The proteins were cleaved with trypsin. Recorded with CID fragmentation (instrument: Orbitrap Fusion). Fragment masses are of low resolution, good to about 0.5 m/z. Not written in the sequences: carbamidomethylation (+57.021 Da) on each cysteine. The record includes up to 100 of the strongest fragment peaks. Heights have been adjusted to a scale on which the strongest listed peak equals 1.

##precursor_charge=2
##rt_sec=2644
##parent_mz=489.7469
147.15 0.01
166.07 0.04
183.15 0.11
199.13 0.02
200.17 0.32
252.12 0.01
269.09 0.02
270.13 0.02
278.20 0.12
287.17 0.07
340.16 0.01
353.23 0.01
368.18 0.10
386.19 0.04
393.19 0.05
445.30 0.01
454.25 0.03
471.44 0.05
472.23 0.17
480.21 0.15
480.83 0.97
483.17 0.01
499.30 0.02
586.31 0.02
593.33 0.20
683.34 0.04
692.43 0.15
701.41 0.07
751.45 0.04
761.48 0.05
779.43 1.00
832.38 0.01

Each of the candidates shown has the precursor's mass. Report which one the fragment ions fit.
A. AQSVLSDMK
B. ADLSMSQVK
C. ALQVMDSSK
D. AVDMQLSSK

Pick A, AQSVLSDMK. Matched b and y ions by option: 15 for A, 4 for B, 3 for C and 3 for D.

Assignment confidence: secure
Explained peaks:
y1	147.15
b2-NH3	183.15
b2	200.17
b3-H2O	269.09
y2	278.20
b3	287.17
b4-H2O	368.18
b4	386.19
y3	393.19
y8++	454.25
a5	471.44
y4	480.21
prec-H2O++	480.83
b5	499.30
b6	586.31
y5	593.33
b7-H2O	683.34
y6	692.43
b7	701.41
y7-H2O	761.48
y7	779.43
b8	832.38